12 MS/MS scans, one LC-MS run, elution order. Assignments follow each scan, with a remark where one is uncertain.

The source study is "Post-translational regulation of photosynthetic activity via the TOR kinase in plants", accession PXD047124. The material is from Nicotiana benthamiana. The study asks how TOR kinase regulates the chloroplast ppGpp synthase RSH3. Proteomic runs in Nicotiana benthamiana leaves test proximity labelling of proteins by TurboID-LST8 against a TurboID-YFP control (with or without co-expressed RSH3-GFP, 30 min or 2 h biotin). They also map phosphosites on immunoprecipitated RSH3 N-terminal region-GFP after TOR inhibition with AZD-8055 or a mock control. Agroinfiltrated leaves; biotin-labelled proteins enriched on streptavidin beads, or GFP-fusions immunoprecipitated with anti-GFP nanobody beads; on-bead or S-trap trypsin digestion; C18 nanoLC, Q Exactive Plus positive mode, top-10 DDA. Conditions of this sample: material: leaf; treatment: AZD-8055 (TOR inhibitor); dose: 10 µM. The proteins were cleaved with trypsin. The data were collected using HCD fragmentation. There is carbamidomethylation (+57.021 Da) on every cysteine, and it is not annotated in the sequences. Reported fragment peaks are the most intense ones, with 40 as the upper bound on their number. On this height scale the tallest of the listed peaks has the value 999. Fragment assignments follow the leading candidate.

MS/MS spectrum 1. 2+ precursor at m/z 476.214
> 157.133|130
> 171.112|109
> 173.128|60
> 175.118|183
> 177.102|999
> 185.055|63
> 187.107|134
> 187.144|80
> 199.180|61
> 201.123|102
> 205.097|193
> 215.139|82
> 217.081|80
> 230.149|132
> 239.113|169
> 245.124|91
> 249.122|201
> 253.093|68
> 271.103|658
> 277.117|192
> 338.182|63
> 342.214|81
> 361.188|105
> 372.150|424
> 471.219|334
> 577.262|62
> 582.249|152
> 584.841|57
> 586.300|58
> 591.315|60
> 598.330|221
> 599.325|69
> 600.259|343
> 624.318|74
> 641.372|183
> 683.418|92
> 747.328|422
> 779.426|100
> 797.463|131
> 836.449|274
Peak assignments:
271.103  y2
372.150  y3
471.219  y4
600.259  y5
747.328  y6
205.097  b2
253.093  y2-H2O
582.249  y5-H2O
177.102  a2
173.128  internal VT-CO
201.123  internal VT
239.113  internal TH
249.122  internal FE-CO
277.117  internal FE
338.182  internal VTH
Suggested sequence: GFFEVTHD, 99%
Explained intensity: 62% | Termini: one end was not made by the enzyme | Stretches of unproven order: G1-F2, H7-D8

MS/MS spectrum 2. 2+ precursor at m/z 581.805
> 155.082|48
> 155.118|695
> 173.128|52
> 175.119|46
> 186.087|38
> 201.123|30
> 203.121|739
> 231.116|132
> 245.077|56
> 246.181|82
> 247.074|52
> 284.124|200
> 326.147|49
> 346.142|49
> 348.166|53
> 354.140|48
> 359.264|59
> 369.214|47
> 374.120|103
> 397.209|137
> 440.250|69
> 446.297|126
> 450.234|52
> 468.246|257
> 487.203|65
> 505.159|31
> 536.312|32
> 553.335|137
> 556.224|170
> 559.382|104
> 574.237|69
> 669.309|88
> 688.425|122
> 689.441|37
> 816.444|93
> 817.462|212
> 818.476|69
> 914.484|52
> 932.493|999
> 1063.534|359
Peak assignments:
246.181  y2
359.264  y3
446.297  y4
559.382  y5
688.425  y6
817.462  y7
932.493  y8
1063.534  y9
231.116  b2
346.142  b3
914.484  y8-H2O
203.121  a2
173.128  internal LS-CO
201.123  internal LS
245.077  internal DE
247.074  internal MD
374.120  internal DEE
487.203  internal DEEL
505.159  internal MDEE
Suggested sequence: VMDEELSIVK, 75%

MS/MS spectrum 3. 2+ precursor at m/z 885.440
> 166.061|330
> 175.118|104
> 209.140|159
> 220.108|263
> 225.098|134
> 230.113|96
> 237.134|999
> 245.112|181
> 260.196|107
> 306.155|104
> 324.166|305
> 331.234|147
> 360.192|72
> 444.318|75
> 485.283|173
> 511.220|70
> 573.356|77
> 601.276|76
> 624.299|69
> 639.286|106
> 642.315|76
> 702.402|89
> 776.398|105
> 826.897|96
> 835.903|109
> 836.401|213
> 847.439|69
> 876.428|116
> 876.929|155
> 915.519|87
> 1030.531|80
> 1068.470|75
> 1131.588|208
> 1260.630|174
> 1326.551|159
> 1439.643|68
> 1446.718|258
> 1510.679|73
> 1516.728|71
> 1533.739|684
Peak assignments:
260.196  y2
331.234  y3
444.318  y4
573.356  y5
702.402  y6
915.519  y8
1030.531  y9
1131.588  y10
1260.630  y11
1446.718  y12
1533.739  y13
835.903  y14 2+
237.134  b2
324.166  b3
639.286  b5
1068.470  b9
1326.551  b11
1439.643  b12
1510.679  b13
826.897  y14-H2O 2+
306.155  b3-H2O
209.140  a2
876.428  prec-H2O 2+
876.929  prec-NH3 2+
225.098  internal HS
836.401  y14 2+ isotope
Suggested sequence: VHSWETDNVEEIALK, 75%

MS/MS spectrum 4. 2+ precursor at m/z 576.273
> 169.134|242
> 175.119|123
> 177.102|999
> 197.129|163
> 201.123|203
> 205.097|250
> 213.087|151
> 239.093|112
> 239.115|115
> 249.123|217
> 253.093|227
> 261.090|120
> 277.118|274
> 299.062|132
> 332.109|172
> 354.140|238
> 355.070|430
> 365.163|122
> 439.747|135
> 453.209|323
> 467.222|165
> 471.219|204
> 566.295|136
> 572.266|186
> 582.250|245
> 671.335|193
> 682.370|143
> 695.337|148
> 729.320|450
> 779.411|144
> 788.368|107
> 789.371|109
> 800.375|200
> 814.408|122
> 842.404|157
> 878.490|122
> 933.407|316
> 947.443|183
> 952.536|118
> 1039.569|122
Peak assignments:
471.219  y4
572.266  y5
671.335  y6
800.375  y7
947.443  y8
205.097  b2
933.407  b8
201.123  y2-H2O
453.209  y4-H2O
177.102  a2
354.140  internal THD
467.222  internal EVTH
Suggested sequence: GFFEVTHDIS, 99%
Explained intensity: 42% | Termini: one end was not made by the enzyme | Stretches of unproven order: G1-F2, H7-D8, I9-S10

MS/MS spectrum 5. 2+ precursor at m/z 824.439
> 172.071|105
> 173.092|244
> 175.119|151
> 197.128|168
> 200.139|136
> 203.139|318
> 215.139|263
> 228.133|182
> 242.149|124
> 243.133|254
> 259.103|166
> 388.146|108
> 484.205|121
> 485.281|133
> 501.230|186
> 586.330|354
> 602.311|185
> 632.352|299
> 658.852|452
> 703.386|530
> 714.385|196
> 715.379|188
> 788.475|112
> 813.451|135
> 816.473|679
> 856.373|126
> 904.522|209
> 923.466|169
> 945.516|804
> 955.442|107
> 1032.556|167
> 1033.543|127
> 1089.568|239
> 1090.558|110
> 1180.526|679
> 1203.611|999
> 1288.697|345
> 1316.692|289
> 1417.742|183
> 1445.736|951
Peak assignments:
203.139  y2
632.352  b5
703.386  b6
816.473  b7
945.516  b8
1032.556  b9
1089.568  b10
1203.611  b11
602.311  b11 2+
1316.692  b12
658.852  b12 2+
1445.736  b13
788.475  a7
1288.697  a12
1417.742  a13
172.071  internal GN
200.139  internal NL-CO
215.139  internal LE-CO
228.133  internal NL
243.133  internal LE
259.103  internal SGN
388.146  internal ESGN
Suggested sequence: TRFNLALESGNIEIA, 99%
Explained intensity: 69% | Termini: one end was not made by the enzyme | Stretches of unproven order: T1-L5, I14-A15

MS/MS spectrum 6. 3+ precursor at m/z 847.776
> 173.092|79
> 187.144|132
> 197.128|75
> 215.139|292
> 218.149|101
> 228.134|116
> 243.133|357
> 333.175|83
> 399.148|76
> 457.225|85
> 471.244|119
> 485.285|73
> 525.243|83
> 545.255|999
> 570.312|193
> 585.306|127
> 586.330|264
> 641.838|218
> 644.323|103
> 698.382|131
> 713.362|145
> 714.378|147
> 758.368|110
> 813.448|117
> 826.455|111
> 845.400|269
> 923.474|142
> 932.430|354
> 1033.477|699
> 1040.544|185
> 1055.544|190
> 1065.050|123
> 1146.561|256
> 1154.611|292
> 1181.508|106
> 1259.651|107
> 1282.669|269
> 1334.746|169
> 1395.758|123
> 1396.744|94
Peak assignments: nothing assigned
Suggested sequence: not identified

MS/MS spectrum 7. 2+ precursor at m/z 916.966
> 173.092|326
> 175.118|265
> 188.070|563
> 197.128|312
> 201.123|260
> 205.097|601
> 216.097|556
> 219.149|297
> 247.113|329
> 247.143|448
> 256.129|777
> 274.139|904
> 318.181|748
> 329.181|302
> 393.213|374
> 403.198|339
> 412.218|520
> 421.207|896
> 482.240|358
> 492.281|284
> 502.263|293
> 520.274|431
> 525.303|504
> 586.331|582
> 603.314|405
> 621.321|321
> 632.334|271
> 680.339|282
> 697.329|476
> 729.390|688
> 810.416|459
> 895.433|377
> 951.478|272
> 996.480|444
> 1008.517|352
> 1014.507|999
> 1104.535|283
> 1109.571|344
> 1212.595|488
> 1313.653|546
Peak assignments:
205.097  y1
318.181  y2
632.334  y5
729.390  y6
1014.507  y9
1212.595  y11
1313.653  y12
274.139  b3
421.207  b4
520.274  b5
621.321  b6
1104.535  b11
256.129  b3-H2O
403.198  b4-H2O
502.263  b5-H2O
603.314  b6-H2O
393.213  a4
492.281  a5
197.128  internal PV
201.123  internal VT
216.097  internal SQ
219.149  internal VF-CO
247.143  internal VF
329.181  internal SQI
412.218  internal PVSQ
482.240  internal PGMPV
525.303  internal PVSQI
Suggested sequence: SSVFVTPTPGMPVSQIW, 99%
Explained intensity: 72% | Termini: one end was not made by the enzyme | Stretches of unproven order: S1-V3, P7-T8, P9-M11, V13-Q15

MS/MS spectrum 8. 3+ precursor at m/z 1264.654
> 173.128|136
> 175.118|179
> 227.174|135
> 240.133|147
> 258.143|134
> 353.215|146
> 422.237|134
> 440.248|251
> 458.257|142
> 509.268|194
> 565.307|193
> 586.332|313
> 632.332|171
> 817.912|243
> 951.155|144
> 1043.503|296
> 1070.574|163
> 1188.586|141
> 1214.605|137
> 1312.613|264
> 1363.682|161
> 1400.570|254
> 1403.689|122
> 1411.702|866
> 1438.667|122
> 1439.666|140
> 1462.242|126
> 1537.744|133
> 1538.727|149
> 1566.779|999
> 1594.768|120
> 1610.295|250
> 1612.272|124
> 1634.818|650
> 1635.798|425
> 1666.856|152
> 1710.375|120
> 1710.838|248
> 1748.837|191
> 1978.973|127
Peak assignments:
175.118  y1
565.307  y4
1043.503  y8
1312.613  y11
1537.744  y13
1634.818  y14
817.912  y14 2+
1748.837  y15
1978.973  y17
1411.702  y25 2+
1566.779  y28 2+
1610.295  y29 2+
1666.856  y30 2+
1710.375  y31 2+
258.143  b3
458.257  b5
240.133  b3-H2O
353.215  b4-H2O
440.248  b5-H2O
Suggested sequence: VASISLSPNVPGQIFMGLMVNPPKPGDISYDQYVR as its M+2 isotope, 90%
Explained intensity: 60% | Stretches of unproven order: V1-S3, P8-V10, P11-L18, M19-V20, P23-K24, P25-D27, I28-D31, Q32-V34

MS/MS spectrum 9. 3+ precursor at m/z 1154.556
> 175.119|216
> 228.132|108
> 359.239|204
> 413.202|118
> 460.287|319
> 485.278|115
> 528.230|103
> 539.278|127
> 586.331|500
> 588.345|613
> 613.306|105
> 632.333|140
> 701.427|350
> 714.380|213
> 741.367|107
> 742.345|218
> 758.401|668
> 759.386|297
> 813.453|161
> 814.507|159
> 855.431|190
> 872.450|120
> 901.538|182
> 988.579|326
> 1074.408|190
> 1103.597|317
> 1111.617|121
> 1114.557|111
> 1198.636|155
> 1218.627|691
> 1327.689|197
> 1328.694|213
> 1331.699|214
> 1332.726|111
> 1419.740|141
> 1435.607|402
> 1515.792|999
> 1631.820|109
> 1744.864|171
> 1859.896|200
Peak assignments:
175.119  y1
359.239  y3
460.287  y4
588.345  y5
701.427  y6
814.507  y7
901.538  y8
988.579  y9
1103.597  y10
1218.627  y11
1331.699  y12
1515.792  y14
758.401  y14 2+
1744.864  y17
1859.896  y18
872.450  b8
1114.557  b11
539.278  b5-H2O
741.367  b7-H2O
742.345  b7-NH3
855.431  b8-NH3
228.132  internal IGG
413.202  internal DPSL
528.230  internal PSLDD
Suggested sequence: LENSLMAIGGQWDSVDGGDPSLDDSSLIQTALR as its M+1 isotope, 99%
Explained intensity: 68% | Stretches of unproven order: L1-I8, G9-Q11, W12-V15, G17-D19, P20-S21, A31-L32

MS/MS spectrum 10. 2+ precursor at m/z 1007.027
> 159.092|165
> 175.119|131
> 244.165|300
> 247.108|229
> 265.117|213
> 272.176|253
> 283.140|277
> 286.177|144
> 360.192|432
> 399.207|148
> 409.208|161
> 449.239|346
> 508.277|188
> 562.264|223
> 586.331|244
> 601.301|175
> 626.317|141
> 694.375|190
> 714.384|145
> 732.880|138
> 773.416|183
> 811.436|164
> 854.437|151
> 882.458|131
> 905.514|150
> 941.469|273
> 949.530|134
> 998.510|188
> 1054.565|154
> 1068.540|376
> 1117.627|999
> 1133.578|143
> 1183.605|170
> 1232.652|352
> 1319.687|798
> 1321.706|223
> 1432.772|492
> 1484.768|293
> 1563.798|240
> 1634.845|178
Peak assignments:
409.208  y3
508.277  y4
694.375  y6
949.530  y9
1117.627  y11
1232.652  y12
1319.687  y13
1432.772  y14
1563.798  y15
1634.845  y16
265.117  b2
449.239  b4
247.108  b2-H2O
360.192  b3-H2O
562.264  b5-H2O
286.177  internal TIA
Suggested sequence: YTIAMLSDPAAALSVVFDK as its M+1 isotope, 99%
Explained intensity: 53% | Stretches of unproven order: Y1-T2, P9-A10, A11-L13, S14-V15, F17-K19

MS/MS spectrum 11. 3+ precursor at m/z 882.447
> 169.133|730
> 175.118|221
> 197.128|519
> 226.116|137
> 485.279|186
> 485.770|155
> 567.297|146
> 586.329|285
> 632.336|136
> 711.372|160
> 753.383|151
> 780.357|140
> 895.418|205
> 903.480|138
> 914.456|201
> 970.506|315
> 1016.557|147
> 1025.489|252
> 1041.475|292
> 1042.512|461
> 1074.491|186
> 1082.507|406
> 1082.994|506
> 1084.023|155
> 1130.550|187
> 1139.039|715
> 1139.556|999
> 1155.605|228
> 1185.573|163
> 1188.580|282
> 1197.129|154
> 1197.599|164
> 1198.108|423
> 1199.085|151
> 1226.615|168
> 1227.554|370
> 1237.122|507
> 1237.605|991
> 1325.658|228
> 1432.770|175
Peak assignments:
175.118  y1
780.357  y6
1041.475  y8
1227.554  y10
1082.507  y17 2+
1139.039  y18 2+
1188.580  y19 2+
1237.122  y20 2+
1130.550  y18-NH3 2+
1226.615  b21-NH3 2+
Suggested sequence: AVPVLDFLREYIGEFNENNFTR as its M+2 isotope, 90%
Explained intensity: 27% | Stretches of unproven order: A1-V2, D6-I12, G13-E14, F15-N16, E17-T21

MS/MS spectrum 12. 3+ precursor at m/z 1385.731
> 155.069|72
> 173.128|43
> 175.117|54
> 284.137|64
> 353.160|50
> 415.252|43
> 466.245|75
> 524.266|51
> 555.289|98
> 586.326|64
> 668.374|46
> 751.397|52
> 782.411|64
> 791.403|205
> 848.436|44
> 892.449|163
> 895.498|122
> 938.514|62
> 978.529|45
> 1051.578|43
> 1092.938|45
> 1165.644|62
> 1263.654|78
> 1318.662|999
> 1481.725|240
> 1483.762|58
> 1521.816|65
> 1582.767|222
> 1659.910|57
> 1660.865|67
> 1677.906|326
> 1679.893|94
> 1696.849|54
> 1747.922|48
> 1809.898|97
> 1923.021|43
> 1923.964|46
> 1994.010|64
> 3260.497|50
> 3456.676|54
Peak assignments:
175.117  y1
791.403  y6
892.449  y7
1318.662  y11
1481.725  y12
1582.767  y13
848.436  y14 2+
1809.898  y15
1994.010  y17
415.252  b4
938.514  b9
1165.644  b11
1521.816  b14
1677.906  b16
1263.654  b12-NH3
1659.910  b16-H2O
1660.865  b16-NH3
173.128  a2
284.137  internal PW
555.289  internal PWSIA
668.374  internal PWSIAL
Suggested sequence: TVITPDPTINIDQLGVPWSIALNLTYPETVTPYNIER as its M+1 isotope, 90%
Explained intensity: 73% | Stretches of unproven order: T1-T4, P5-I9, N10-I11, D12-L14, G15-V16, P17-I20, A21-L22, P27-V30, P32-E36